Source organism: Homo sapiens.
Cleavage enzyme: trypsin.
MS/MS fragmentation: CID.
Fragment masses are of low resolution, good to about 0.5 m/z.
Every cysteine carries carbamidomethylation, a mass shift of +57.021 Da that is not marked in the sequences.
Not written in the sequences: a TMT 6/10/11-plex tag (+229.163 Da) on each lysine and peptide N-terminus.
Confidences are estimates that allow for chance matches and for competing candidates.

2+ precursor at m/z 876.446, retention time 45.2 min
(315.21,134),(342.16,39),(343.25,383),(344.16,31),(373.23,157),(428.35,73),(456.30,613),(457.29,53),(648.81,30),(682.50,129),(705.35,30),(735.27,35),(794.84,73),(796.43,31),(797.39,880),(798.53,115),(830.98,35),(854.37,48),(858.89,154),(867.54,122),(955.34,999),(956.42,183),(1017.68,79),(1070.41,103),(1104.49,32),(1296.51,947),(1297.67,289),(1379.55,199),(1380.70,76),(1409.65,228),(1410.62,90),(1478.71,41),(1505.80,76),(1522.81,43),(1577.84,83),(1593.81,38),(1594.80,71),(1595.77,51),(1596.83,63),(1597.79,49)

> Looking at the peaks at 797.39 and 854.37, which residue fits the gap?
Gap 56.98: glycine (G), residue mass 57.02.

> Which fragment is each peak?
373.23 = y3 | 735.27 = y6 | 955.34 = y8 | 1070.41 = y9 | 1296.51 = y11 | 648.81 = y11^2 | 1409.65 = y12 | 705.35 = y12^2 | 343.25 = b1 | 456.30 = b2 | 682.50 = b4 | 797.39 = b5 | 854.37 = b6 | 1017.68 = b7 | 1104.49 = b8 | 1379.55 = b10 | 1478.71 = b11 | 1577.84 = b12 | 315.21 = a1 | 428.35 = a2 | 867.54 = prec-H2O^2 | 457.29 = b2+i | 798.53 = b5+i | 956.42 = y8+i | 1297.67 = y11+i | 1380.70 = b10+i | 1410.62 = y12+i

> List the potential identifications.
LLPEDGYSCDVVR
Assignment confidence: 99%

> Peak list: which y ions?
y3, y6, y8, y9, y11 and y12.

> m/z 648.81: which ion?
m/z: 648.81 | Ion: y11^2 | Description: the last 11 residues (PEDGYSCDVVR), charge 2+

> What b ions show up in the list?
b1, b2, b4, b5, b6, b7, b8, b10, b11 and b12.